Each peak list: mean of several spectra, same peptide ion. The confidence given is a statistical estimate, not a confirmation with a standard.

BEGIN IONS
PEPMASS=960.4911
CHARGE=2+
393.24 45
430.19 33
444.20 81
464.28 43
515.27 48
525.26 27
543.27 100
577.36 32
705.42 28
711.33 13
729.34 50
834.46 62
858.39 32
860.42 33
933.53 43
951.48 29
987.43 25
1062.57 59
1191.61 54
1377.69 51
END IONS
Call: LSQDVWEEVEQLAFVK
Chance of being right: 99%
Calculated monoisotopic mass: 1918.9676 Da | Explained intensity: 100% | Bonds covered: 11 of 15 | Order taken from the database: L1-S2, Q3-D4, F14-K16
Annotation: 543.27 b5, 444.20 b4, 834.46 y7, 1062.57 y9, 1191.61 y10, 1377.69 y11, 729.34 b6, 515.27 a5, 393.24 y3, 464.28 y4, 933.53 y8, 860.42 y14++, 430.19 internal SQDV, 577.36 y5, 858.39 b7, 951.48 p-H2O++, 705.42 y6, 525.26 b5-H2O, 987.43 b8, 711.33 b6-H2O

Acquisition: Biological source: Zea mays. Note that fragmentation was by CID.